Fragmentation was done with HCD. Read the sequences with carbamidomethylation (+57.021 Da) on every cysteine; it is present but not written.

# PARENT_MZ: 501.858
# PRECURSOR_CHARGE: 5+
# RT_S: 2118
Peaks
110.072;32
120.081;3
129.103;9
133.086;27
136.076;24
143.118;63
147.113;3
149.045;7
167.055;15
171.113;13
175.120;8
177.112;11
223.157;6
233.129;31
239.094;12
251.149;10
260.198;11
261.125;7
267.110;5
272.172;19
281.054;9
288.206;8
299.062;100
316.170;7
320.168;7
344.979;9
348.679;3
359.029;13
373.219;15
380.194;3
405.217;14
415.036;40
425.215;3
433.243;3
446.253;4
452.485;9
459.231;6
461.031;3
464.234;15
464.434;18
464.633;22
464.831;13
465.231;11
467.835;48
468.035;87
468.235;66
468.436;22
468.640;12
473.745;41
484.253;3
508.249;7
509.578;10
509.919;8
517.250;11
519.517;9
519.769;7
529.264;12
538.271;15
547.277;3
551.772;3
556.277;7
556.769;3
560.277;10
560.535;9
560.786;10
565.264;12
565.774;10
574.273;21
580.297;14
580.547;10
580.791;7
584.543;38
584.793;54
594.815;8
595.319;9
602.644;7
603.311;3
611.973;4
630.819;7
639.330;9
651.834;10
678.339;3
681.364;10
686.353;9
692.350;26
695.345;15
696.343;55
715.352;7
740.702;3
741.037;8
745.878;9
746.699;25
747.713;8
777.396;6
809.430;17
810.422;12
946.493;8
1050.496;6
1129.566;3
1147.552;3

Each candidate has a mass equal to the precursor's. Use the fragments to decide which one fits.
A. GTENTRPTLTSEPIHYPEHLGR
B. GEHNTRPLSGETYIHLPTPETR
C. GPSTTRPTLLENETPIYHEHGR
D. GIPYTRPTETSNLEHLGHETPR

The answer is D, GIPYTRPTETSNLEHLGHETPR. Matched b and y fragment ions: 1 for A, 4 for B, 1 for C and 21 for D.

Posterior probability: 99%
What each peak is: 175.12 = y1, 272.17 = y2, 373.22 = y3, 639.33 = y5, 320.17 = y5^2, 696.34 = y6, 348.68 = y6^2, 809.43 = y7, 405.22 = y7^2, 946.49 = y8, 473.75 = y8^2, 316.17 = y8^3, 538.27 = y9^2, 594.82 = y10^2, 651.83 = y11^2, 695.35 = y12^2, 745.88 = y13^2, 574.27 = y15^3, 692.35 = y18^3, 746.70 = y19^3, 467.84 = y20^5, 171.11 = b2, 484.25 = y4-18, 678.34 = y6-18, 465.23 = y8-17^2, 529.26 = y9-18^2, 686.35 = y12-18^2, 143.12 = a2, 380.19 = int LEH, 110.07 = immonium H, 136.08 = immonium Y, 468.04 = y20^5+i, 468.24 = y20^5+2i, 468.44 = y20^5+3i, 595.32 = y10^2+i